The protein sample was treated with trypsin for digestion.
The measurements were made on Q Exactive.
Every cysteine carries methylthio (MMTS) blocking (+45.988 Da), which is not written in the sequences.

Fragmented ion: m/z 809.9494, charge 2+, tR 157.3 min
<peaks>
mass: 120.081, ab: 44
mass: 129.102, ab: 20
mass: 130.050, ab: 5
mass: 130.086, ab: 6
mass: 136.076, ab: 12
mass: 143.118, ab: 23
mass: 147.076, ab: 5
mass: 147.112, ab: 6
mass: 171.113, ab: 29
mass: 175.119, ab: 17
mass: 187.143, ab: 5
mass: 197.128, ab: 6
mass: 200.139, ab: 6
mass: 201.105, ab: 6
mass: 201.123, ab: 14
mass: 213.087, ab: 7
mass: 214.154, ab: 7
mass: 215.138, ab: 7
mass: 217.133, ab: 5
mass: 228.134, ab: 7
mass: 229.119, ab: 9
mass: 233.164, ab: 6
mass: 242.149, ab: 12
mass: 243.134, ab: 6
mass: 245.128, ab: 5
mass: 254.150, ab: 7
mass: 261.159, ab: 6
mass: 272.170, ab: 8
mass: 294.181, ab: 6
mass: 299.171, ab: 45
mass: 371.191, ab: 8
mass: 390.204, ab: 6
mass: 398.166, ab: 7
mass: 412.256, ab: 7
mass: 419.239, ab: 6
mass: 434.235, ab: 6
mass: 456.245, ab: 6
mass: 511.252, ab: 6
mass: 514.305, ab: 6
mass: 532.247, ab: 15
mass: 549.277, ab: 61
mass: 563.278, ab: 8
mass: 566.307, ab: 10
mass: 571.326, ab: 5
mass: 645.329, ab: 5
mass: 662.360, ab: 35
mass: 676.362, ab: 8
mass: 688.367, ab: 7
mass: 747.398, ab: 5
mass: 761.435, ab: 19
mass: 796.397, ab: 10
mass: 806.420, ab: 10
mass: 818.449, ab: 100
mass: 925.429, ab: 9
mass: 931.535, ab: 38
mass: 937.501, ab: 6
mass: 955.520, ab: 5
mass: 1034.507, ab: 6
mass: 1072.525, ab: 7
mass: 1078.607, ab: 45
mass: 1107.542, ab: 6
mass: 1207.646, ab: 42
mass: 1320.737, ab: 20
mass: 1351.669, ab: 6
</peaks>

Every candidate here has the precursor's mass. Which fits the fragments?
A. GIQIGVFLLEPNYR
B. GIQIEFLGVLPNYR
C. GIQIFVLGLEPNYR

The answer is B. Tally of matched b and y ions: 7 for A, 13 for B and 7 for C.

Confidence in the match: 0.99
Explained peaks: 175.119 y1 +R; 549.277 y4 +PNY; 662.360 y5 +L; 761.435 y6 +V; 818.449 y7 +G; 931.535 y8 +L; 1078.607 y9 +F; 1207.646 y10 +E; 1320.737 y11 +I; 171.113 b2 +GI; 299.171 b3 +Q; 412.256 b4 +I; 688.367 b6 +EF; 532.247 y4-NH3; 645.329 y5-NH3; 143.118 a2; 214.154 int IQ-CO; 215.138 int IE-CO; 233.164 int FL-CO; 242.149 int IQ; 243.134 int IE; 261.159 int FL; 371.191 int QIE; 390.204 int IEF; 120.081 Imm-F; 136.076 Imm-Y